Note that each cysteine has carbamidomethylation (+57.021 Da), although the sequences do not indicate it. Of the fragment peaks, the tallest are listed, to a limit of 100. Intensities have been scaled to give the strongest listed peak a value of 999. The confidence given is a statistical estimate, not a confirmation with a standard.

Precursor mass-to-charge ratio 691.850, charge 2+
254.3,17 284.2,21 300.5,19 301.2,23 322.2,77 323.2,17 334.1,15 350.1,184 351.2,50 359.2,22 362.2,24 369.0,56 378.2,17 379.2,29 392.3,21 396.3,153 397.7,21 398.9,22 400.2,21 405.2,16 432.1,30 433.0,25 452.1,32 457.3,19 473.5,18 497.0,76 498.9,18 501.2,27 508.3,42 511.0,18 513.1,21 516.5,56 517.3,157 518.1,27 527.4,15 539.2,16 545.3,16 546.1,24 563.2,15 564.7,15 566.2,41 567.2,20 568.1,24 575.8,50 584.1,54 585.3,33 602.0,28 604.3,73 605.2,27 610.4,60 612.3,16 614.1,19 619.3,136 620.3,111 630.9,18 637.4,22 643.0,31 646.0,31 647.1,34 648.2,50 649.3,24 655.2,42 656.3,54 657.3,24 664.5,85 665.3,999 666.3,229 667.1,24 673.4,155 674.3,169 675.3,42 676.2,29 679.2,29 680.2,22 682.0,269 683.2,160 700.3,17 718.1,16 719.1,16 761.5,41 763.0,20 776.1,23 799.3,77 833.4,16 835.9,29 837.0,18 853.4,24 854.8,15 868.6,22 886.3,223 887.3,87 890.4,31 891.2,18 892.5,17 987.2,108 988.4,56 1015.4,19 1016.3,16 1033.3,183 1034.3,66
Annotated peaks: 665.3: y6 | 666.3: y6 iso1 | 886.3: y8 | 350.1: b2 | 1033.3: y9 | 517.3: y9²⁺ | 396.3: y3 | 987.2: b8 | 887.3: y8 iso1 | 799.3: y7 | 497.0: b3 | 1034.3: y9 iso1 | 584.1: b4 | 351.2: b2 iso1 | 648.2: y6-NH3 | 566.2: b4-H2O | 647.1: y6-H2O | 649.3: y6-NH3 iso1 | 568.1: y5 | 567.2: b4-H2O iso1
Likeliest peptide: YWFSK[Label:13C(6)]PGDQSR[Label:13C(6)]
Probability correct: 99%
Mods: a heavy SILAC label on K5 and a heavy SILAC label on R11
Theoretical neutral mass: 1381.6818 Da
Matched intensity: 48%
Bonds covered: 6 of 10
From protein: Lipase maturation factor 2 (Lmf2, Q8C3X8)
Residues: 563-573

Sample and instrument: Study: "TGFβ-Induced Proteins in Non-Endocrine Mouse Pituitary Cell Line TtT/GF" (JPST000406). The sample originates from Mus musculus. Recorded for this sample: strain: TtT/GF; material: cultured cells; silac mix: vehicle (light) and SB431542 TGFβ receptor I inhibitor (heavy); fraction: fraction 21. Proteins were digested with trypsin. Instrument | LTQ Orbitrap. Fragment tolerance: 0.5 m/z.